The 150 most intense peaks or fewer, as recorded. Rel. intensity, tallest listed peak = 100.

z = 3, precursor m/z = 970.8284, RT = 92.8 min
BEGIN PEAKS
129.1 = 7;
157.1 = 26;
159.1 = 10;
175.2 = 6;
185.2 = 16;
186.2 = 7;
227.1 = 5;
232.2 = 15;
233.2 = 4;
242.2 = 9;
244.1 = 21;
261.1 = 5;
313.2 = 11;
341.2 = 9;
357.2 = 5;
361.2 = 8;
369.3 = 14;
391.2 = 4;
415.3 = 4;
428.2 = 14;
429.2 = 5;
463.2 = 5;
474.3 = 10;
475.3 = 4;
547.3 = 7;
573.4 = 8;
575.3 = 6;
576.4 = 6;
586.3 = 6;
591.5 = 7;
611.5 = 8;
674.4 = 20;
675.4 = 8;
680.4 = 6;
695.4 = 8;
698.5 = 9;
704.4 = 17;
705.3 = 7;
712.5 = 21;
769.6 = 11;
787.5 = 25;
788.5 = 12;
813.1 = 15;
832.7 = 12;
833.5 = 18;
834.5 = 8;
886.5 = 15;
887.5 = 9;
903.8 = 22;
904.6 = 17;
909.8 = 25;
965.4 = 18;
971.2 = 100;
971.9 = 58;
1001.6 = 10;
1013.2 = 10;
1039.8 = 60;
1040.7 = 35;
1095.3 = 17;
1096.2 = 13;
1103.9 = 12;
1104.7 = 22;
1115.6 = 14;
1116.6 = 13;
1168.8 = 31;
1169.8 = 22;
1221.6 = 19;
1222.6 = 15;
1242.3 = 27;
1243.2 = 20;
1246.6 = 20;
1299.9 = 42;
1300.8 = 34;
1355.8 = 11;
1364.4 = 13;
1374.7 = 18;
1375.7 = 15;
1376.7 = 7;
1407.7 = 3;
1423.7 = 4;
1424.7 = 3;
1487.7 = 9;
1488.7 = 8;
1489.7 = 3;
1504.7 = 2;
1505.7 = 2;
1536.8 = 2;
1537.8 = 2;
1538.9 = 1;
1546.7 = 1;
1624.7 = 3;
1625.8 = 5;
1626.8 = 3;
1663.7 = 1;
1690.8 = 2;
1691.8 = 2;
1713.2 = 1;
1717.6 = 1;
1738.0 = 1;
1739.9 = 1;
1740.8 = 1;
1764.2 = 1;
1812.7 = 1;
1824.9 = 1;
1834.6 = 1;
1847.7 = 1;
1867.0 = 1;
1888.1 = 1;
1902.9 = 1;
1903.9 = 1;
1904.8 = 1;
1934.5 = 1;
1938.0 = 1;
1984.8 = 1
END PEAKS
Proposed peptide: ALQDFEEPDKLHIQMNDVITVIEGR
Confidence in the match: 0.99
Lower-ranked matches: n/a
Formula: C127H204N34O42S
Precursor mass error: +1.4 ppm
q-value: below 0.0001
Taxon: Homo sapiens
Measured neutral mass: 2909.463 Da
Assigned peaks:
- y1, 175.2
- y2, 232.2
- y3, 361.2
- y4, 474.3
- y5, 573.4
- y6, 674.4
- y7, 787.5
- y8, 886.5
- y9, 1001.6
- y10, 1115.6
- y11, 1246.6
- y12, 1374.7
- y13, 1487.7
- y14, 1624.7
- y14++, 813.1
- y15, 1738.0
- y18++, 1039.8
- y19++, 1103.9
- y20++, 1168.8
- y21++, 1242.3
- y22++, 1299.9
- y23+++, 909.8
- b2, 185.2
- b3, 313.2
- b4, 428.2
- b5, 575.3
- b6, 704.4
- b12, 1423.7
- b12++, 712.5
- b13, 1536.8
- b14++, 832.7
- b17++, 1013.2
- y19-H2O++, 1095.3
- a5, 547.3
- a2 or y1-H2O, 157.1
- b4 M+1, 429.2
- y4 M+1, 475.3
- y6 M+1, 675.4
- b6 M+1, 705.3
- y7 M+1, 788.5
- y8 M+1, 887.5
- y12 M+1, 1375.7
- b12 M+1, 1424.7
- y13 M+1, 1488.7
- b13 M+1, 1537.8

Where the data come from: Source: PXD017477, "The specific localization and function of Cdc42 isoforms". Origin (species): Homo sapiens. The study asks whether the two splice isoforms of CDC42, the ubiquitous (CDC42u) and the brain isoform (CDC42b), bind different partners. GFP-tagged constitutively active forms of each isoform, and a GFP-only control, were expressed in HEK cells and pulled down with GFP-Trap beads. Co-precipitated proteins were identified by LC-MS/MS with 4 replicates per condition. The sample: strain: HEK; material: cell lysate; extract: GFP-Trap immunoprecipitation, on-bead trypsin/LysC digest; time: 2 days after transfection. The protein sample was treated with trypsin for digestion. The instrument in this experiment was Orbitrap Fusion; ions were fragmented by HCD. MS2 resolution: low (0.5 m/z tolerance).